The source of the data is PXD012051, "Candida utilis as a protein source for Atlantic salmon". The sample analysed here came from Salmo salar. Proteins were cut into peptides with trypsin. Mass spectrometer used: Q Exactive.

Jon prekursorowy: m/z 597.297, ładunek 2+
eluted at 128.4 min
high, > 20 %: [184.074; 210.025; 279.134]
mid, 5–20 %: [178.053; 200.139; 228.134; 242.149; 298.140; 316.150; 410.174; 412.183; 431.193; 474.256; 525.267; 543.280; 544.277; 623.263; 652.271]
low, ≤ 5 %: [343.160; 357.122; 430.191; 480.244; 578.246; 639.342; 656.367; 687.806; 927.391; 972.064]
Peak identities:
m/z 200.139: a2+
m/z 228.134: b2+
m/z 242.149: internal LQ
m/z 279.134: y2+
m/z 298.140: internal LDS-H2O
m/z 316.150: internal LDS
m/z 343.160: b3+
m/z 410.174: y3+
m/z 412.183: b4-H2O+
m/z 430.191: b4+
m/z 525.267: b5-H2O+
m/z 543.280: b5+
m/z 656.367: b6+
Sequence: NLDSLLQMPY
Confidence in the match: near certain, 99%
Formula: C53H84N12O17S; Calculated mass: 1192.5798 Da; Bonds covered: 7 of 9; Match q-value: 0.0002; Observed mass: 1192.579 Da; Stretches of unproven order: N1-L2, P9-Y10